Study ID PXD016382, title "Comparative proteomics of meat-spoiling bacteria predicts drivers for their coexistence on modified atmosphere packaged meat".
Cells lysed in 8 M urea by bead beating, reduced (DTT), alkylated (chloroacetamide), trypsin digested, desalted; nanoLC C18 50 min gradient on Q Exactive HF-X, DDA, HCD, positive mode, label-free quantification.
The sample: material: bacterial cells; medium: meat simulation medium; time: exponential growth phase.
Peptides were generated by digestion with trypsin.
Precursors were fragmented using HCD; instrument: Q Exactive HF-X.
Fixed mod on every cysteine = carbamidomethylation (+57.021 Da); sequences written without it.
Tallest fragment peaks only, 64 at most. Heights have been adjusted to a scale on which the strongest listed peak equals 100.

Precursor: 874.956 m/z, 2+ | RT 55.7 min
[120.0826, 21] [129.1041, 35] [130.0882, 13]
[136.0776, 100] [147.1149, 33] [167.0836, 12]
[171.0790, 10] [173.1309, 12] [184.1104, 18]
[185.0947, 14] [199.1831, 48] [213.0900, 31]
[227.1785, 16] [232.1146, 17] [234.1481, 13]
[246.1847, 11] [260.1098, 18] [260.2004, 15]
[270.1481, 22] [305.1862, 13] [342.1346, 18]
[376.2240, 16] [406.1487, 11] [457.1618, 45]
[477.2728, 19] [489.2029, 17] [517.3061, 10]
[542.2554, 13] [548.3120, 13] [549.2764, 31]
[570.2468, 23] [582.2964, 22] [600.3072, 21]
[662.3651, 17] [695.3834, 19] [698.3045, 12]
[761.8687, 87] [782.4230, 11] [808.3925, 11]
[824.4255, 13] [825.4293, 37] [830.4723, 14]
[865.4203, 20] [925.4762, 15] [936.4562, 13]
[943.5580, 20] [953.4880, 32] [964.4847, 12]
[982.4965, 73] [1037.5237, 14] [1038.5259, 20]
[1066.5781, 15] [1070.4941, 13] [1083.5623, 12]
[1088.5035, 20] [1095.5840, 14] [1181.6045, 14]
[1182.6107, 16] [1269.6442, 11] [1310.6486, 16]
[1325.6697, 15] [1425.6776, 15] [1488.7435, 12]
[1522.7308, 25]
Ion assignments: 147.1149 y1 +K, 260.2004 y2 +L, 549.2764 y4 +CE, 662.3651 y5 +I, 825.4293 y6 +Y, 953.4880 y7 +Q, 1066.5781 y8 +I, 1181.6045 y9 +D, 1310.6486 y10 +E, 1425.6776 y11 +D, 1522.7308 y12 +P, 761.8687 y12++, 227.1785 b2 +LL, 129.1041 y1-H2O, 130.0882 y1-NH3, 936.4562 y7-NH3, 582.2964 y9-H2O++, 1182.6107 b10-H2O, 199.1831 a2, 185.0947 int. PD-CO, 213.0900 int. PD, 342.1346 int. PDE, 457.1618 int. PDED, 570.2468 int. PDEDI, 698.3045 int. PDEDIQ, 136.0776 imm Y
Likeliest peptide: LLPDEDIQYICELK, 99%
Modifications: only the fixed ones
Calculated monoisotopic mass: 1747.8702 Da
Intensity explained: 54%
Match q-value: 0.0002
Protein's organism: Carnobacterium maltaromaticum
Neutral mass: 1747.897 Da
Likely also present: EDGGKLPEFDYTSSLGTEFATAASK, 3+, precursor 874.43. Ions: 234.1481 y2, 305.1862 y3, 376.2240 y4, 477.2728 y5, 548.3120 y6, 600.3072 b6, 695.3834 y7, 824.4255 y8, 925.4762 y9, 982.4965 y10, 1088.5035 b10, 1095.5840 y11, 1269.6442 y13